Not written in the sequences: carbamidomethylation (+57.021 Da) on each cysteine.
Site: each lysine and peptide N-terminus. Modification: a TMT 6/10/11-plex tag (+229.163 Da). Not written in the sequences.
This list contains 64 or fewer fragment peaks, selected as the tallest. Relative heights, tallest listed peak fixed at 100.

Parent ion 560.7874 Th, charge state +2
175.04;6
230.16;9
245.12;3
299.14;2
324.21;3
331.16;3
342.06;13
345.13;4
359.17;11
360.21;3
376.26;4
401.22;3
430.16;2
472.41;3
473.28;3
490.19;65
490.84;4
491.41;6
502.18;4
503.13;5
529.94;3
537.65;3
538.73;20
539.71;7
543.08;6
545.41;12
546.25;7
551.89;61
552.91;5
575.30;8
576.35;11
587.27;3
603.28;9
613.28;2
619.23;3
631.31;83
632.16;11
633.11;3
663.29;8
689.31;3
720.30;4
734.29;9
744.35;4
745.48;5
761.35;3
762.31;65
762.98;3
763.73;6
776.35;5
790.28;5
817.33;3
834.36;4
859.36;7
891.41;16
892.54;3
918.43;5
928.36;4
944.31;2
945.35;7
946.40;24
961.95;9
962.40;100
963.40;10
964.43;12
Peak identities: 175.04 (y1), 245.12 (y2-NH3), 342.06 (y3-NH3), 359.17 (y3), 360.21 (y3 isotope), 401.22 (b2), 490.19 (y4), 502.18 (b3), 551.89 (parent-H2O 2+), 603.28 (a4), 613.28 (b4-H2O), 619.23 (y5), 631.31 (b4), 632.16 (b4 isotope), 720.30 (y6), 734.29 (a5), 744.35 (b5-H2O), 762.31 (b5), 817.33 (y7-NH3), 834.36 (y7), 859.36 (b6), 918.43 (a7), 928.36 (b7-H2O), 946.40 (b7)
Peptide candidates:
1. GNTEMPSR [secure, 99%]
Modified residues: only the fixed ones
Calculated monoisotopic mass: 1119.5545 Da
Bond coverage: 7 of 7
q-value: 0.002
Observed mass: 1119.560 Da
Stretches of unproven order: none

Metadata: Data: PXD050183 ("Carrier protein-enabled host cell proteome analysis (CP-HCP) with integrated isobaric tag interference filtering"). Biological source: Escherichia coli. Sample details: strain: DH5-alpha; material: cell lysate digest; medium: LB broth. The peptides result from digestion with trypsin. Measured on Orbitrap Fusion (CID). Fragment masses are of low resolution, good to about 0.5 m/z.